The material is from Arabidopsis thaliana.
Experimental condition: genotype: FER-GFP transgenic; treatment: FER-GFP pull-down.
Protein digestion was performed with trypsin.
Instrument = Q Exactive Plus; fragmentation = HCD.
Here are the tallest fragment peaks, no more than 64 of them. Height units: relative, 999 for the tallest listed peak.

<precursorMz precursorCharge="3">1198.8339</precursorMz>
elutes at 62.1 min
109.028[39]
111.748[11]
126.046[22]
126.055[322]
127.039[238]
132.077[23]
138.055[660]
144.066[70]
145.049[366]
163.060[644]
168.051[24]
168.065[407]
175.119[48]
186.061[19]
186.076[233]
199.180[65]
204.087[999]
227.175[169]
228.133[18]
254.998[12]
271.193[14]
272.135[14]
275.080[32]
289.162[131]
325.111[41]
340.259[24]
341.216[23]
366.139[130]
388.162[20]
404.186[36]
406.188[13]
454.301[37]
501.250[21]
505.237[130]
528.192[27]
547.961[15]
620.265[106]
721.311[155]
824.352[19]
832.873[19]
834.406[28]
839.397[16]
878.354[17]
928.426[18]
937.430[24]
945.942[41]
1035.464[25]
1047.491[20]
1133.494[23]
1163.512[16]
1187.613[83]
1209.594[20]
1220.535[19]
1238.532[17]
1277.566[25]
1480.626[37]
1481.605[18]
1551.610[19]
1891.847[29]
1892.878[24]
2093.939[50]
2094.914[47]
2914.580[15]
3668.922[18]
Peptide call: ILLNC[Carbamidomethyl]GGGASN[Glycan:HexNAc2Hex8]LTDTDNR isolated at M+1, probability 90%
Chemical formula: C139H233N27O80S; Monoisotopic mass: 3592.4715 Da; Share of listed intensity explained: 63%; Cleavages seen: 14 of 17; Measured neutral mass: 3593.480 Da (M+1 peak); Residues whose order the peaks leave open: G8-A9, S10-N11
Interpreted peaks:
m/z 175.119: y1+
m/z 289.162: y2+
m/z 404.186: y3+
m/z 505.237: y4+
m/z 620.265: y5+
m/z 721.311: y6+
m/z 834.406: y7+
m/z 1035.464: y9+
m/z 1163.512: y11+
m/z 1220.535: y12+
m/z 1277.566: y13+
m/z 832.873: y16++
m/z 227.175: b2+
m/z 340.259: b3+
m/z 454.301: b4+
m/z 272.135: y2-NH3+
m/z 824.352: y16-NH3++
m/z 839.397: b9-NH3+
m/z 199.180: a2+
m/z 138.055: HexNAc fragment
m/z 144.066: HexNAc fragment
m/z 168.065: HexNAc-2H2O
m/z 186.076: HexNAc-H2O
m/z 204.087: HexNAc
m/z 366.139: HexHexNAc
m/z 528.192: Hex2HexNAc
m/z 945.942: Y0++
m/z 1047.491: Y1++
m/z 228.133: int LN
m/z 275.080: int NC[Carbamidomethyl]
m/z 341.216: int LLN
m/z 388.162: int LNC[Carbamidomethyl]
m/z 501.250: int LLNC[Carbamidomethyl]